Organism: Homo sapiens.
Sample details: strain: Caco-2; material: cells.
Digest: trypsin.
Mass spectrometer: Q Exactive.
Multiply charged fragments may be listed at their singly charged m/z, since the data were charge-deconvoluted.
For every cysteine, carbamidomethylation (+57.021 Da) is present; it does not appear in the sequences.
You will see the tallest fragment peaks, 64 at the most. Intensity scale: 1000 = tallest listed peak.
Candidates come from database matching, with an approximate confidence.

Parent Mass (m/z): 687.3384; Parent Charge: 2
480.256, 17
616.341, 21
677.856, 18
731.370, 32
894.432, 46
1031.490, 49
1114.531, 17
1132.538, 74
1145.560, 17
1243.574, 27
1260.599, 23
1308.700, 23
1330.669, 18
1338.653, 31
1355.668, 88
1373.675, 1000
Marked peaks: 480.256 (b4) | 616.341 (y5) | 731.370 (y6) | 894.432 (y7) | 1031.490 (y8) | 1114.531 (y9-18) | 1132.538 (y9) | 1243.574 (y10-17) | 1260.599 (y10) | 1373.675 (precursor)
Peptide call: LQTHYDELQAR
Match confidence: 99%
Modifications: none
Calculated mass: 1372.6735 Da
Mass error: -8.2 ppm
Matched intensity: 87%
Cleavages seen: 6 of 10
Source protein: Golgin subfamily A member 3 (GOLGA3, Q08378)
Peptide ends: one end was not made by the enzyme